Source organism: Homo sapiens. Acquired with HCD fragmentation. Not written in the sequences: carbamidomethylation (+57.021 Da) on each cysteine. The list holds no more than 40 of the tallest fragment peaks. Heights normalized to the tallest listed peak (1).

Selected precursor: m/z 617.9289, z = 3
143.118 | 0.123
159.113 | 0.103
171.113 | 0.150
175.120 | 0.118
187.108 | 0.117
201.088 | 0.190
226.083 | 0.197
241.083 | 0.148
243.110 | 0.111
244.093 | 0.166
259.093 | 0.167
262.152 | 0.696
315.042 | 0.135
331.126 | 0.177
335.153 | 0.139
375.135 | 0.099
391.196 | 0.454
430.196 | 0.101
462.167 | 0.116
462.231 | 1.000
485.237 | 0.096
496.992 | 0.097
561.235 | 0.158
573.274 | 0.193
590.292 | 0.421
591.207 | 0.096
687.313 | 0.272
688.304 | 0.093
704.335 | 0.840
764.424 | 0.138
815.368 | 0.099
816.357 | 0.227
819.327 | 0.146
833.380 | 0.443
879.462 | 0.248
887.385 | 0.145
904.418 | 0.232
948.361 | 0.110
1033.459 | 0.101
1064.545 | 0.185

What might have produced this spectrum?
{"VSENMEEEAENQAESR": "high"}

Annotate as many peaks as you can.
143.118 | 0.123 unassigned
159.113 | 0.103 a2
171.113 | 0.150 unassigned
175.120 | 0.118 y1
187.108 | 0.117 b2
201.088 | 0.190 internal-EA
226.083 | 0.197 internal-EN-H2O
241.083 | 0.148 internal-EE-H2O
243.110 | 0.111 internal-NQ
244.093 | 0.166 internal-EN
259.093 | 0.167 internal-EE
262.152 | 0.696 y2
315.042 | 0.135 unassigned
331.126 | 0.177 internal-SEN
335.153 | 0.139 unassigned
375.135 | 0.099 internal-ENM
391.196 | 0.454 y3
430.196 | 0.101 b4
462.167 | 0.116 internal-SENM
462.231 | 1.000 y4
485.237 | 0.096 unassigned
496.992 | 0.097 unassigned
561.235 | 0.158 b5
573.274 | 0.193 y5-NH3
590.292 | 0.421 y5
591.207 | 0.096 unassigned
687.313 | 0.272 y6-NH3
688.304 | 0.093 unassigned
704.335 | 0.840 y6
764.424 | 0.138 unassigned
815.368 | 0.099 y7-H2O
816.357 | 0.227 y7-NH3
819.327 | 0.146 b7
833.380 | 0.443 y7
879.462 | 0.248 unassigned
887.385 | 0.145 y8-NH3
904.418 | 0.232 y8
948.361 | 0.110 b8
1033.459 | 0.101 y9
1064.545 | 0.185 unassigned

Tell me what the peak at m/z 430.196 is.
The ion b4 gives the peak at m/z 430.196; it corresponds to the first 4 residues (VSEN), charge 1+.